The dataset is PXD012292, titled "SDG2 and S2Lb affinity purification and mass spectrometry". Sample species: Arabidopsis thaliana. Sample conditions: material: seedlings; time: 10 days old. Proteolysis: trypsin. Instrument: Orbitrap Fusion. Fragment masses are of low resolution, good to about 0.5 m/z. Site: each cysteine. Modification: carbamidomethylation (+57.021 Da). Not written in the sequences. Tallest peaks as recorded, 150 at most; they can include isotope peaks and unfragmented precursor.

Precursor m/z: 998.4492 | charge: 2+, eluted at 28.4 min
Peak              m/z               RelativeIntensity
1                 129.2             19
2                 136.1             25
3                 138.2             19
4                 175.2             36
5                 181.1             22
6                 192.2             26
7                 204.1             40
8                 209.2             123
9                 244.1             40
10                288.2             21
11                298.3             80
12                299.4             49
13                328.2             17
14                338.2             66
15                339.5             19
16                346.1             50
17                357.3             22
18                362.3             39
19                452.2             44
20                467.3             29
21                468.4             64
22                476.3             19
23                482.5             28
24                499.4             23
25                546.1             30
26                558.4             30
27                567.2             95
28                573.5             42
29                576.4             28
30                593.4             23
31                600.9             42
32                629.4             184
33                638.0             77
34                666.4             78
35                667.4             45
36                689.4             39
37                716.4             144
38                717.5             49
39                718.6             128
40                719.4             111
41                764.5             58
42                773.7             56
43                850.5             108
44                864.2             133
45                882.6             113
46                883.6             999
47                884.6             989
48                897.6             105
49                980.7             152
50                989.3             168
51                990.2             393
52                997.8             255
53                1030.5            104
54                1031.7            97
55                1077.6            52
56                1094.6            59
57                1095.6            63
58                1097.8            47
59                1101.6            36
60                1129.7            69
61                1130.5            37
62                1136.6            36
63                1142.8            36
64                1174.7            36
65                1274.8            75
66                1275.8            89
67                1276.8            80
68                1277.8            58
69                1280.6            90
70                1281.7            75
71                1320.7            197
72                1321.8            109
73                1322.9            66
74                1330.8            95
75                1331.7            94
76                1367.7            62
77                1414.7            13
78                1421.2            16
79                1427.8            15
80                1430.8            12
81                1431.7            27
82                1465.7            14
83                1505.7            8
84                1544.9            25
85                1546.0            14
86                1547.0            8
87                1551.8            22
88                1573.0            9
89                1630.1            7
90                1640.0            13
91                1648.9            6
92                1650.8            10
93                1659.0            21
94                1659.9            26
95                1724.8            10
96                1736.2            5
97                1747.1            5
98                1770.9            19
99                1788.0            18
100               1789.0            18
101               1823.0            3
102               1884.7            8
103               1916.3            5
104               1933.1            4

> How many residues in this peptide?
Length: 18 residues.

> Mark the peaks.
- 175.2: y1
- 629.4: y6
- 716.4: y7
- 1030.5: y9
- 1129.7: y10
- 1330.8: y12
- 209.2: b2
- 338.2: b3
- 452.2: b4
- 567.2: b5
- 666.4: b6
- 1094.6: b10
- 1280.6: b11
- 1367.7: b12
- 1650.8: b15
- 192.2: b2-NH3
- 850.5: b8-NH3
- 1077.6: b10-NH3
- 181.1: a2
- 989.3: precursor-H2O++
- 717.5: y7 13C
- 1281.7: b11 13C
- 1331.7: y12 13C

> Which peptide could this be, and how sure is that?
1. AHENDVNSVQWSPGEGNR: 99%

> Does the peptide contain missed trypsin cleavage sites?
Missed cleavages: none.

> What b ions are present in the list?
b2, b3, b4, b5, b6, b10, b11, b12 and b15.

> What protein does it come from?
Protein CIA1 (CIA1, O80990), residues 315 to 332; it is shared, with other genes numbering 1.